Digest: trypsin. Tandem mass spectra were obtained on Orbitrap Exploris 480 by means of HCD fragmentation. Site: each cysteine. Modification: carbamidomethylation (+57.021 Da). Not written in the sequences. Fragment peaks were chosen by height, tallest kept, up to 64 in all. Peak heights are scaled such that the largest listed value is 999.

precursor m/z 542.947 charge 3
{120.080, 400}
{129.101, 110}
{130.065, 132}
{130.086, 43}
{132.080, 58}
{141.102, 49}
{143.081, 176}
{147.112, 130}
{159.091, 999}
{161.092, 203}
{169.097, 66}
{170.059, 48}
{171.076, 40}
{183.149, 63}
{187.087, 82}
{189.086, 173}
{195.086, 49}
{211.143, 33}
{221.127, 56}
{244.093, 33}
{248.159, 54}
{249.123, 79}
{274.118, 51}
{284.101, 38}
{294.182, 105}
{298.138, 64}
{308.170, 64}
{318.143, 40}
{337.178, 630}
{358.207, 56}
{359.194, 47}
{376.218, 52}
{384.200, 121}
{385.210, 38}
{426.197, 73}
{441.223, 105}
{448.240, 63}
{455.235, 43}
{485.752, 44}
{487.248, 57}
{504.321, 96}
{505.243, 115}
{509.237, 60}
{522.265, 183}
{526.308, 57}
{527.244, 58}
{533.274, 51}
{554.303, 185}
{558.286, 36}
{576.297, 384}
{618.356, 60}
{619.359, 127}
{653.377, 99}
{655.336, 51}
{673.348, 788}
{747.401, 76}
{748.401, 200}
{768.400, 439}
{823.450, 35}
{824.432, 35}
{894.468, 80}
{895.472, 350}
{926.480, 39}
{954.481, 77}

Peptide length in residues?
Peptide length = 14 residues.

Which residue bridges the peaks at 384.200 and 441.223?
The spacing comes out at 57.023. That corresponds to glycine (G), residue mass 57.021.

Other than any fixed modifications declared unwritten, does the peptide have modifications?
Nope.

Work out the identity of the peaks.
y1 = 147.112 | y2 = 248.159 | y3 = 376.218 | y5 = 576.297 | y6 = 673.348 | y6++ = 337.178 | b3 = 384.200 | b4 = 441.223 | b5 = 554.303 | b6 = 653.377 | b7 = 768.400 | b8 = 954.481 | y1-H2O = 129.101 | y1-NH3 = 130.086 | y3-H2O = 358.207 | y3-NH3 = 359.194 | y4-H2O = 487.248 | y5-H2O = 558.286 | y6-H2O = 655.336 | a5 = 526.308 | a8 = 926.480 | int(PA-CO) = 141.102 | int(PA) = 169.097 | int(HG) = 195.086 | int(PAE) = 298.138 | int(HGL) = 308.170 | int(PAEQ) = 426.197 | int(PAEQT) = 527.244 | Imm-F = 120.080 | Imm-W = 159.091

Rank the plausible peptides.
FVHGLVDWPAEQTK
Probability correct: 99%
Lower-ranked matches: -